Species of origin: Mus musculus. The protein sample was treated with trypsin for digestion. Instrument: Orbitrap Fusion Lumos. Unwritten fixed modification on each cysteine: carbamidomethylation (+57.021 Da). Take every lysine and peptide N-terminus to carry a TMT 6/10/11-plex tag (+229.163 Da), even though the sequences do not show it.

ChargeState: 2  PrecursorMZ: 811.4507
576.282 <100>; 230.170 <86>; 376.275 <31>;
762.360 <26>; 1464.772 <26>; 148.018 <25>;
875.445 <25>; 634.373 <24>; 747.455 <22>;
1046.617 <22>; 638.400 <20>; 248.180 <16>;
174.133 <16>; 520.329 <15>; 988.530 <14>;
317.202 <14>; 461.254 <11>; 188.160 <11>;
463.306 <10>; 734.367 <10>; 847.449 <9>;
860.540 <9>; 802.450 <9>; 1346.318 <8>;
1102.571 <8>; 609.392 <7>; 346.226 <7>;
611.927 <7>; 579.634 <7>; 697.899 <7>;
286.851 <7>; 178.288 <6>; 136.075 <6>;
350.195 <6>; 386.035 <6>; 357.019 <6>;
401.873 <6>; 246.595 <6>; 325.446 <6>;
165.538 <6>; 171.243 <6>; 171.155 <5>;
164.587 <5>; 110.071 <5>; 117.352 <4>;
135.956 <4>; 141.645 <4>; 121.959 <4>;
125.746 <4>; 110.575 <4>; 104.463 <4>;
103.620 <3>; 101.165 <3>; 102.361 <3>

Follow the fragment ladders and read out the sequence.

Precursor m/z = 811.4507, charge = 2+, neutral mass = 1620.887 Da.

Take water plus a proton (19.018) as the start and read the y series from the C-terminus:
y1 376.275: +357.257 = K(+229.16)
y2 463.306: +87.031 = S
y3 520.329: +57.023 = G
y4 634.373: +114.044 = N
y5 747.455: +113.082 = L/I
y6 860.540: +113.085 = L/I
y7 1046.617: +186.077 = W
From: last y ion; to: whole peptide (MH+); difference: 575.28 = a gap that may be C(+57.02) + W, after taking off the terminal +229.16 (this step gives no order)

b series | from N-terminus | start H+ (1.007):
b1 317.202: +316.195 = S with the terminal +229.16
b3 461.254: +144.052 = a gap that may be G + S (this step gives no order)
b4 576.282: +115.028 = D
b5 762.360: +186.078 = W
b6 875.445: +113.085 = L/I
b7 988.530: +113.085 = L/I
b8 1102.571: +114.041 = N
Final b -> MH+ less water: 501.31 = a gap of unknown composition

Combined: S(144.052 Da)DWLLNGSK. These steps give only the mass of each gap. Any L could be I.

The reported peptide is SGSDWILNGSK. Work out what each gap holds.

Gap 144.052 -> GS (144.053)
Total: 1620.888 Da calculated, 1620.887 Da from the precursor.

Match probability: 0.99
Identified fragments:
- b4, 576.28
- whole tag, 230.17
- y1, 376.28
- b5, 762.36
- b6, 875.45
- y4, 634.37
- y5, 747.46
- y7, 1046.62
- y3, 520.33
- b7, 988.53
- b1, 317.20
- b3, 461.25
- y2, 463.31
- a5, 734.37
- a6, 847.45
- y6, 860.54
- precursor-H2O^2, 802.45
- b8, 1102.57
- a2, 346.23